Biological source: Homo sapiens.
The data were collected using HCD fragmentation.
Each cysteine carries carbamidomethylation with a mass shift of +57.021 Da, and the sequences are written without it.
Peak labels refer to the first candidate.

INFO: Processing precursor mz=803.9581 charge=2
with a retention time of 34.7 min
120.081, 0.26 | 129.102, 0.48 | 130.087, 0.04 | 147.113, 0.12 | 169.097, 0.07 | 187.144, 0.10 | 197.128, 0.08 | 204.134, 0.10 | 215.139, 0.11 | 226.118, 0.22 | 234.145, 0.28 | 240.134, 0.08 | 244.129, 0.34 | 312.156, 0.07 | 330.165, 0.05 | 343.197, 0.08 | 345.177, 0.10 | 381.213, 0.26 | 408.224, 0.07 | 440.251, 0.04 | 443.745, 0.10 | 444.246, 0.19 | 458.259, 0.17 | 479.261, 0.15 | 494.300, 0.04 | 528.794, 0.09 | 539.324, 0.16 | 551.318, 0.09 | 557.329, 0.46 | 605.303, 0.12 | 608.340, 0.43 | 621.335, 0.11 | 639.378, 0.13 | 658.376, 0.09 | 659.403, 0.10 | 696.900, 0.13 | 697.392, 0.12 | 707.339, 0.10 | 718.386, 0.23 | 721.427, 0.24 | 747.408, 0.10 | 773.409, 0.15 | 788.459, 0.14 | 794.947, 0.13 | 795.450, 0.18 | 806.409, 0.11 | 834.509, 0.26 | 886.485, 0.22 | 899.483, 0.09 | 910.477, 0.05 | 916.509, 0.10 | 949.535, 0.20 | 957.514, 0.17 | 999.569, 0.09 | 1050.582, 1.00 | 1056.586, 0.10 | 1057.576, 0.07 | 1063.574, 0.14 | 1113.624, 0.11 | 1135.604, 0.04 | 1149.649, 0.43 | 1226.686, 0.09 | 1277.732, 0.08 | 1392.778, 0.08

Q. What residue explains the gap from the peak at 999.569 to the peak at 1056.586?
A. The gap amounts to 57.017; the matching residue is glycine (G) at residue mass 57.021.

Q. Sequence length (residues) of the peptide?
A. 15 residues.

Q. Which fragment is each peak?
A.
ion	m/z
y1+	147.113
y2+	234.145
y3+	381.213
y4+	494.300
y5+	551.318
y6+	608.340
y7+	721.427
y8+	834.509
y9+	949.535
y10+	1050.582
y11+	1149.649
y12+	1277.732
y12++	639.378
y13+	1392.778
y13++	696.900
y14++	747.408
b2+	215.139
b3+	330.165
b4+	458.259
b5+	557.329
b6+	658.376
b7+	773.409
b8+	886.485
b8++	443.745
b9+	999.569
b10+	1056.586
b10++	528.794
b11+	1113.624
b12+	1226.686
y1-H2O+	129.102
y1-NH3+	130.087
b2-H2O+	197.128
b3-H2O+	312.156
b4-H2O+	440.251
b5-H2O+	539.324
a2+	187.144
precursor-H2O++	794.947
precursor-NH3++	795.450
int(DK)	244.129
int(DKV)	343.197
int(TDK)	345.177
int(TDKV)	444.246
imm. F	120.081

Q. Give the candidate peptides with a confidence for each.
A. LTDKVTDLLGGLFSK
How sure: 99%
Close rivals: none close

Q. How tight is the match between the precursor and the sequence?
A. m/z calculated: 803.9562. Resulting error: +2.4 ppm.

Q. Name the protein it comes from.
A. Mitochondrial import inner membrane translocase subunit TIM44 (TIMM44, O43615), residues 279 to 293.